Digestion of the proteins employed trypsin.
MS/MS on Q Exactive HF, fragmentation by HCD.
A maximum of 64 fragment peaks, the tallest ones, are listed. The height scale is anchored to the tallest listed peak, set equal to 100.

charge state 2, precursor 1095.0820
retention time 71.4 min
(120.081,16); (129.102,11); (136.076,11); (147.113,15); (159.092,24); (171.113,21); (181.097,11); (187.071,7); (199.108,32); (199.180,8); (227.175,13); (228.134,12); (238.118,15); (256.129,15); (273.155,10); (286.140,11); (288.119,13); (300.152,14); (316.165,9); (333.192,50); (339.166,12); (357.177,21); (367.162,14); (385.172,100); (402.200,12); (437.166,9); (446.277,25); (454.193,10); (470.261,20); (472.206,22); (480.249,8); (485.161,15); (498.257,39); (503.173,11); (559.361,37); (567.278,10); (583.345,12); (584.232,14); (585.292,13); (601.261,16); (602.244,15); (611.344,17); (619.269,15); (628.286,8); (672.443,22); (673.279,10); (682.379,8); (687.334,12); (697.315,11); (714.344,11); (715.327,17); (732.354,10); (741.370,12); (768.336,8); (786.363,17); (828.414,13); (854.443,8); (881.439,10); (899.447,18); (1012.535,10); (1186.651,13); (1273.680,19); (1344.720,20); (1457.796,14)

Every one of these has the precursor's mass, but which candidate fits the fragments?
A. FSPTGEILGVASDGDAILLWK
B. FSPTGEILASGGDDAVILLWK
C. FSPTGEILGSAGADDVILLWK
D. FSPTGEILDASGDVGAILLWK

B, which is FSPTGEILASGGDDAVILLWK. A count of matched b and y ions gives 9 for A, 11 for B, 9 for C and 9 for D.

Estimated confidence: 99%
Matched peaks: 120.081: imm(F); 129.102: y1-H2O; 147.113: y1; 159.092: imm(W); 238.118: internal PTG-H2O; 256.129: internal PTG; 286.140: internal SPT; 288.119: internal TGE; 316.165: y2-NH3; 333.192: y2; 385.172: internal PTGE; 446.277: y3; 498.257: internal PTGEI; 559.361: y4; 601.261: b6-H2O; 611.344: internal PTGEIL; 619.269: b6; 672.443: y5; 714.344: b7-H2O; 732.354: b7; 1012.535: y20-H2O++; 1186.651: y11; 1273.680: y12; 1344.720: y13; 1457.796: y14